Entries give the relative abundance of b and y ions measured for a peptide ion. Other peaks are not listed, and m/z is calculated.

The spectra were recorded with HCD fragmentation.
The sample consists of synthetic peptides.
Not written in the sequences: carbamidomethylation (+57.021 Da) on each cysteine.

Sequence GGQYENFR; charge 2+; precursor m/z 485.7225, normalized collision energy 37
115.050[39%] <b2>
175.119[44%] <y1>
243.109[18%] <b3>
322.187[20%] <y2>
436.230[50%] <y3>
565.273[68%] <y4>
728.336[100%] <y5>
856.395[3%] <y6>

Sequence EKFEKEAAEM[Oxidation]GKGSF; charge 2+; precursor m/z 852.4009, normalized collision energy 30
166.086[13%] <y1>
258.145[50%] <b2>
310.140[15%] <y3>
405.213[100%] <b3>
438.235[45%] <y4>
495.256[75%] <y5>
534.256[68%] <b4>
642.292[47%] <y6>
662.351[43%] <b5>
697.835[90%] <b12 2+>
723.832[73%] <y13 2+>
726.345[72%] <b13 2+>
769.861[87%] <b14 2+>
771.334[48%] <y7>
787.880[65%] <y14 2+>
791.393[43%] <b6>
842.371[65%] <y8>
862.430[47%] <b7>
913.408[83%] <y9>
933.468[35%] <b8>
1042.451[68%] <y10>
1062.510[50%] <b9>
1170.546[78%] <y11>
1209.546[27%] <b10>
1266.567[17%] <b11>
1299.589[35%] <y12>
1446.657[35%] <y13>

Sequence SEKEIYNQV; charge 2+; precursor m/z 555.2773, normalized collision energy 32
118.086[23%] <y1>
217.082[41%] <b2>
246.145[22%] <y2>
345.177[19%] <b3>
360.188[12%] <y3>
375.687[2%] <b6 2+>
432.709[25%] <b7 2+>
474.219[82%] <b4>
496.738[9%] <b8 2+>
523.251[4%] <y4>
587.304[100%] <b5>
750.367[61%] <b6>
864.410[18%] <b7>
893.473[11%] <y7>
992.468[7%] <b8>

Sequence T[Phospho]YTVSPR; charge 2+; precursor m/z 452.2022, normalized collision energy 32
175.119[11%] <y1>
272.172[16%] <y2>
345.085[1%] <b2>
359.204[100%] <y3>
458.272[31%] <y4>
559.320[26%] <y5>
722.383[8%] <y6>